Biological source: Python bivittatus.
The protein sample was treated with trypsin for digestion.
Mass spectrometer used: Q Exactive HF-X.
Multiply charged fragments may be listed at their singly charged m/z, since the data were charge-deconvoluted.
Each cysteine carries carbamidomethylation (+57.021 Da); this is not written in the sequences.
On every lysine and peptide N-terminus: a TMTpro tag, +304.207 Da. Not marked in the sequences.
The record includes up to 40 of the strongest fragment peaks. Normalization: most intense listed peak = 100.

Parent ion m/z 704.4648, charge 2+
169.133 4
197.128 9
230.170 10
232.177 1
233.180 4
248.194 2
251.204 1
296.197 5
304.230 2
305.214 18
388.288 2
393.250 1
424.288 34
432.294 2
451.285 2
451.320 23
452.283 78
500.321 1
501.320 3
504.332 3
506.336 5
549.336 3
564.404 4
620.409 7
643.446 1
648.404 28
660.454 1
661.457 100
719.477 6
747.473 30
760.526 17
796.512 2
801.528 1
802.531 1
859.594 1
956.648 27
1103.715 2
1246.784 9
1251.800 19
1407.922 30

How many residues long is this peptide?
The peptide is 7 residues long.

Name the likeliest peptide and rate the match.
FPVVPLK (prob. 0.99)

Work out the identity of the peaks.
451.320 y1
564.404 y2
661.457 y3
760.526 y4
859.594 y5
956.648 y6
452.283 b1
549.336 b2
648.404 b3
747.473 b4
643.446 y3-18
424.288 a1
620.409 a3
719.477 a4
1407.922 prec
169.133 internal PV-28
197.128 internal PV
296.197 internal PVV
393.250 internal PVVP
506.336 internal PVVPL
305.214 whole tag